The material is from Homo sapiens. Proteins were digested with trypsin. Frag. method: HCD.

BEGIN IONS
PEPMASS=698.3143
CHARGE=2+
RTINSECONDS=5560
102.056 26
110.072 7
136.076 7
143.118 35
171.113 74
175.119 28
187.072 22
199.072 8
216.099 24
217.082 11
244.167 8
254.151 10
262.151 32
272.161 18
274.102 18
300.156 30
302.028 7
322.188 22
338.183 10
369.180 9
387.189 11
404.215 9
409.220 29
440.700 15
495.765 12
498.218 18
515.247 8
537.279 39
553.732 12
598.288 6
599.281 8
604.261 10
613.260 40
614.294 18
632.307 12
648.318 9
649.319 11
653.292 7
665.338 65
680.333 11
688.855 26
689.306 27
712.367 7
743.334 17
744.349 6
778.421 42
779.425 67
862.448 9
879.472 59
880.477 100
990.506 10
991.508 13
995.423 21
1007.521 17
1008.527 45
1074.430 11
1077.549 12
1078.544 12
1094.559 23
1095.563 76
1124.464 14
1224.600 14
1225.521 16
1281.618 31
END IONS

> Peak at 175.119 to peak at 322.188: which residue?
Difference 147.069, in line with phenylalanine (F) (residue mass 147.068).

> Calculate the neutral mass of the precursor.
1394.614 Da, i.e. (m/z − 1.00728) × 2.

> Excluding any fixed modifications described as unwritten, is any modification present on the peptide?
No reportable modification.

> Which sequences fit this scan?
GLTEDHEYEFR
Assignment confidence: 99%

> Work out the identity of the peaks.
102.06	Imm-E
110.07	Imm-H
136.08	Imm-Y
143.12	a2+
171.11	b2+
175.12	y1+
244.17	a3+
254.15	b3-H2O+
272.16	b3+
322.19	y2+
440.70	y6++
498.22	y7++
553.73	y8-H2O++
604.26	y9-H2O++
613.26	y9++
614.29	y4+
653.29	b6+
689.31	prec-H2O++
743.33	y5+
995.42	y7+
1074.43	b9+
1124.46	y8+
1225.52	y9+

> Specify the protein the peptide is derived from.
Titin (TTN, Q8WZ42), residues 24809 to 24819.

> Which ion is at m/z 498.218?
The annotation at m/z 498.218 is y7++, which stands for the last 7 residues (DHEYEFR), charge 2+.